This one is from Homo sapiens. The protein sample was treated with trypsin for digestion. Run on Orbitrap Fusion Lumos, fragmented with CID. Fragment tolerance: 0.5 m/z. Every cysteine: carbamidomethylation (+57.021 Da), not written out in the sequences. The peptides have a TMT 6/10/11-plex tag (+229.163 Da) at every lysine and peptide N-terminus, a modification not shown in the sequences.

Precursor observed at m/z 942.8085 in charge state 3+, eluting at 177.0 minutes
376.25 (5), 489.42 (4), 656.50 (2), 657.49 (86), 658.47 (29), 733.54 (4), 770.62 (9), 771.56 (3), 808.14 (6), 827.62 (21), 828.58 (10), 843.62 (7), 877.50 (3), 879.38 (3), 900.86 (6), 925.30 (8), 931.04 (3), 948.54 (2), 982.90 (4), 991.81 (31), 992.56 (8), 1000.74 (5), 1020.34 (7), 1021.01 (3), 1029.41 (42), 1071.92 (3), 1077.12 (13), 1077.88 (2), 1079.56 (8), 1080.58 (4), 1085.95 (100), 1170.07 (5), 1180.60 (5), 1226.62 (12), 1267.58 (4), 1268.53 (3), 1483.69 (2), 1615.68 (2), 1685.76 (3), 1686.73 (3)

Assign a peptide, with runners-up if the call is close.
QDM(+15.99)EQAMTSSEMANSLGLPALK
Est. probability: 0.95
Other possibilities: QDMEQAM(+15.99)TSSEMANSLGLPALK, 0.05

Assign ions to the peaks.
y1 = 376.25, y2 = 489.42, y4 = 657.49, y4 iso1 = 658.47, b11-H2O^2+ = 733.54, y5 = 770.62, b12^2+ = 808.14, y6 = 827.62, y6 iso1 = 828.58, b13^2+ = 843.62, b5 = 877.50, y16-H2O^2+ = 931.04, b6 = 948.54, b16-H2O^2+ = 991.81, b16^2+ = 1000.74, b17^2+ = 1029.41, b7 = 1079.56, b7 iso1 = 1080.58, b18^2+ = 1085.95, b8 = 1180.60, b9 = 1267.58, b9 iso1 = 1268.53, b11 = 1483.69, b13 = 1685.76, b13 iso1 = 1686.73

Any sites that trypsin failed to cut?
The peptide contains none.

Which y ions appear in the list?
y1, y2, y4, y5 and y6.

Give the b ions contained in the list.
b5, b6, b7, b8, b9, b11, b12, b13, b16, b17 and b18.